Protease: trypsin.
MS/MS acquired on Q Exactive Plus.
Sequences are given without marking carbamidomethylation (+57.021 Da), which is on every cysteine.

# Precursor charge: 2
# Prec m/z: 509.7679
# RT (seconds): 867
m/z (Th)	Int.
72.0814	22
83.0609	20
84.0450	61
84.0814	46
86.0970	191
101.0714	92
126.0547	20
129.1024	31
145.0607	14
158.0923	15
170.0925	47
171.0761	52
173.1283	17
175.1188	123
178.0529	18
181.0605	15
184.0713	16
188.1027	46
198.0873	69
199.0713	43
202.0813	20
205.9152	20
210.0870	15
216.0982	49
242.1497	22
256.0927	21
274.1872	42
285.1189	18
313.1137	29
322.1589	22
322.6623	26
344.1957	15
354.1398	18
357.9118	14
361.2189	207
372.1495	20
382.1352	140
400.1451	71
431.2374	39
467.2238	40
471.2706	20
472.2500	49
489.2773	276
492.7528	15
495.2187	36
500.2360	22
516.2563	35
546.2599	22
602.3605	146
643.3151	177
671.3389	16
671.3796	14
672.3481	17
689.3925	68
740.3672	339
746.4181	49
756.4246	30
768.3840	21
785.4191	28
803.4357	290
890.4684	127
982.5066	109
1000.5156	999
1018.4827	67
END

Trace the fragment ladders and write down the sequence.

The precursor m/z of 509.7679 at charge 2+ translates to a neutral mass of 1017.521 Da.

y fragments, read from the C-terminus, starting with one water and one proton (19.018):
y1 175.1188: +156.1010 = R
y2 274.1872: +99.0684 = V
y3 361.2189: +87.0317 = S
y4 489.2773: +128.0584 = Q
y5 602.3605: +113.0832 = L/I
y6 689.3925: +87.0320 = S
y7 746.4181: +57.0256 = G
y8 803.4357: +57.0176 = G
y9 890.4684: +87.0327 = S
Whole peptide (MH+) minus the last y ion: 128.06 = Q

The match is QSGGSLQSVR (calculated mass 1017.520 Da). The steps do not tell L from I, so the letters chosen there are not shown by the ladders.

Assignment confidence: very high, 99%
Fragment assignments: 175.1188 -> y1, 274.1872 -> y2, 361.2189 -> y3, 489.2773 -> y4, 602.3605 -> y5, 689.3925 -> y6, 746.4181 -> y7, 803.4357 -> y8, 890.4684 -> y9, 216.0982 -> b2, 158.0923 -> y1-17, 344.1957 -> y3-17, 471.2706 -> y4-18, 472.2500 -> y4-17, 671.3796 -> y6-18, 785.4191 -> y8-18, 198.0873 -> b2-18, 199.0713 -> b2-17, 256.0927 -> b3-17, 313.1137 -> b4-17, 400.1451 -> b5-17, 101.0714 -> a1, 188.1027 -> a2, 145.0607 -> int. SG, 184.0713 -> int. SGG-18, 202.0813 -> int. SGG, 242.1497 -> int. LQ, 72.0814 -> immonium V, 84.0450 -> immonium Q-17, 86.0970 -> immonium L/I